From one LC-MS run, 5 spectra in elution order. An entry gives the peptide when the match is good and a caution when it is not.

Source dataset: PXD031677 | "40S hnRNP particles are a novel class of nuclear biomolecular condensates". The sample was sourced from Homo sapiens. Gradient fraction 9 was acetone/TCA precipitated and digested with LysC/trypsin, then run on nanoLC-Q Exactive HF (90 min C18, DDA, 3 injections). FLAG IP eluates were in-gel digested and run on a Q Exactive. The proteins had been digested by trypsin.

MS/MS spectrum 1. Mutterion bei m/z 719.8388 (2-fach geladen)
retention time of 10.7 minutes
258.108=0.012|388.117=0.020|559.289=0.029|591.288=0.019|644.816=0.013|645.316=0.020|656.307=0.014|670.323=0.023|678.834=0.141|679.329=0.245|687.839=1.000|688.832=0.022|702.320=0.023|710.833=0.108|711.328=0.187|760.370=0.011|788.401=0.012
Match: QEM[+15.9949]ASASSSQR[+28.0313]GR (30%)
Marked peaks: 258.108 b2, 388.117 b3-NH3, 559.289 y11-CH4SO^2+, 591.288 y11^2+, 687.839 precursor-CH4SO^2+, 710.833 precursor-H2O^2+, 711.328 precursor-NH3^2+, 788.401 y7-NH3

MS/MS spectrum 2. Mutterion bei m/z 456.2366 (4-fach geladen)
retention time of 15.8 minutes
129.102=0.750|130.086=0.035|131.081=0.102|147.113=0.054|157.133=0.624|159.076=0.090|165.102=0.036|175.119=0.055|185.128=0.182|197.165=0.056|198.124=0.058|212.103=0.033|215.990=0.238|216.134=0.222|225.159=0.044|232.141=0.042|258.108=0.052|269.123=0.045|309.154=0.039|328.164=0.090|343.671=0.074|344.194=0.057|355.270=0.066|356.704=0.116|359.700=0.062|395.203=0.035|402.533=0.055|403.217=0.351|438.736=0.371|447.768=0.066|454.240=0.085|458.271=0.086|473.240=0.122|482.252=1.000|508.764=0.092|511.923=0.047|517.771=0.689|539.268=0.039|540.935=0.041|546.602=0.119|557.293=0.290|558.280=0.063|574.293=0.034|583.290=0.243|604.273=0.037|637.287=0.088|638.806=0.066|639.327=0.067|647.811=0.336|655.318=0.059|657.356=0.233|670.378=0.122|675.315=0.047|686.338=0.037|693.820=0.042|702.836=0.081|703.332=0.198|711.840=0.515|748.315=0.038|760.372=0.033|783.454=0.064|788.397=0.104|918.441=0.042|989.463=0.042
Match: ALSKQEMASASSSQR[+28.0313]GR (85%)
Marked peaks: 131.081 internal AS-CO, 157.133 a2, 159.076 internal AS, 175.119 y1, 185.128 b2, 198.124 internal SK-H2O, 216.134 internal SK, 232.141 y2, 258.108 internal QE, 344.194 internal SKQ, 359.700 y6^2+, 403.217 y7^2+, 438.736 y8^2+, 482.252 y9^2+, 508.764 y10-H2O^2+, 517.771 y10^2+, 546.602 y15^3+, 583.290 y11^2+, 638.806 y12-H2O^2+, 647.811 y12^2+, 657.356 b6, 702.836 y13-H2O^2+, 703.332 y13-NH3^2+, 711.840 y13^2+, 788.397 b7

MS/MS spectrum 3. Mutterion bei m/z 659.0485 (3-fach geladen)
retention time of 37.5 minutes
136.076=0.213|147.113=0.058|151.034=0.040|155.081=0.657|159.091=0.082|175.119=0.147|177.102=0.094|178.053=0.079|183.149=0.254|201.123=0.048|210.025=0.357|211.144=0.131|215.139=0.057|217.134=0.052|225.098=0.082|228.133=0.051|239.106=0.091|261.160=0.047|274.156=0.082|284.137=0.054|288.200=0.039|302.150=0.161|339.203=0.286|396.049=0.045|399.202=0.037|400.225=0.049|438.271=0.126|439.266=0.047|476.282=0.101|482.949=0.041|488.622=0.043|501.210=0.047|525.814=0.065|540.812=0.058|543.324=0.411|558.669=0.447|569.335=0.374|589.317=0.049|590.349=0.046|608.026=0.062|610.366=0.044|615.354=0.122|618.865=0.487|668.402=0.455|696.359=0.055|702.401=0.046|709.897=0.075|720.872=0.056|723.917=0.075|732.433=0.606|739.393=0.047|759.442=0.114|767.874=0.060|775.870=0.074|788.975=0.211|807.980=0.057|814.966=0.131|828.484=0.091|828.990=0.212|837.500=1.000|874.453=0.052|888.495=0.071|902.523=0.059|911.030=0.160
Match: GPFPLQVVSVGGPAR[+28.0313]GRPR (25%) / GPFPLQVVSVGGPARGR[+28.0313]PR (25%)
The site of the modification is ambiguous.
Marked peaks for the first candidate: 155.081 b2, 175.119 y1, 183.149 internal PL-CO, 211.144 internal PL, 228.133 internal QV, 274.156 a3, 284.137 b3-H2O, 302.150 b3, 339.203 internal PLQ, 399.202 b4, 438.271 internal PLQV, 439.266 y8-NH3^2+, 476.282 y9^2+, 525.814 y10^2+, 558.669 y16^3+, 569.335 y11^2+, 618.865 y12^2+, 668.402 y13^2+, 723.917 y14-NH3^2+, 732.433 y14^2+, 788.975 y15^2+, 828.484 y16-H2O^2+, 828.990 y16-NH3^2+, 902.523 y17-NH3^2+, 911.030 y17^2+

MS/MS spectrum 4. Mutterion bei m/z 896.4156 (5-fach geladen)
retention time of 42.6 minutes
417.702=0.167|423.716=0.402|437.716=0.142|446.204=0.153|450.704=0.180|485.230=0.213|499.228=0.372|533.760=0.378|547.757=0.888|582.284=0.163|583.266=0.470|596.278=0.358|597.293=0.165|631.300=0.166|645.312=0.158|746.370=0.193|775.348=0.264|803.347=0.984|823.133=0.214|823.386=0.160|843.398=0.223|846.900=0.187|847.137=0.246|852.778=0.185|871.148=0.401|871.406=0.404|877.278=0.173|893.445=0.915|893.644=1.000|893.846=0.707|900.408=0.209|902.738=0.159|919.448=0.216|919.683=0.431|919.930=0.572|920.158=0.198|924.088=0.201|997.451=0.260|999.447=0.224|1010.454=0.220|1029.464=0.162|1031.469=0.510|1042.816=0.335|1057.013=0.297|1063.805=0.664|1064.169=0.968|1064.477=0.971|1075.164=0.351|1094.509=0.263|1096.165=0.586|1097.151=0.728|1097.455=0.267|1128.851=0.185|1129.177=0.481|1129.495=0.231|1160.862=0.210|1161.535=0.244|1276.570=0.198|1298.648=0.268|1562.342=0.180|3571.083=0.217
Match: YGPQYGHPPPPPPPPEYGPHADSPVLM[+15.9949]VYGLDQSKMNC[+57.0215]DR via the M+1 peak (30%) / YGPQYGHPPPPPPPPEYGPHADSPVLMVYGLDQSKM[+15.9949]NC[+57.0215]DR via the M+1 peak (20%)
The site of the modification is ambiguous.
Marked peaks for the first candidate: 446.204 b4, 450.704 b8^2+, 499.228 b9^2+, 547.757 b10^2+, 583.266 internal PQYGH, 596.278 b11^2+, 775.348 a7, 803.347 b7, 900.408 b8, 997.451 b9, 1031.469 y27^3+, 1063.805 y28^3+, 1094.509 b10, 1096.165 y29^3+, 1160.862 y31^3+

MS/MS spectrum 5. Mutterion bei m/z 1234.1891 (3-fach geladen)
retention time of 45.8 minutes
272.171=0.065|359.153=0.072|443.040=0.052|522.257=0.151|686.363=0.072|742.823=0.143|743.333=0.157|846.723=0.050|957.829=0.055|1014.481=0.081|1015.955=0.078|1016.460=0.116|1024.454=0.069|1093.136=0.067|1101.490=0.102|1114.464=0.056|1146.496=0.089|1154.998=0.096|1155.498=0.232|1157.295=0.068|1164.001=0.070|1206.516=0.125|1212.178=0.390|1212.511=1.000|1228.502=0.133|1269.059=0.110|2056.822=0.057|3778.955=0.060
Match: SAAEM[+15.9949]YGSSFDLDYDFQRDYYDRMYSYPAR via the M+2 peak (60%)
Marked peaks: 359.153 b4, 522.257 y8^2+, 742.823 y11^2+, 1015.955 y15^2+, 1016.460 y15^2+ 13C, 1154.998 y17^2+, 1155.498 y17^2+ 13C, 1212.178 precursor-CH4SO^3+, 1212.511 y18^2+, 1269.059 y19^2+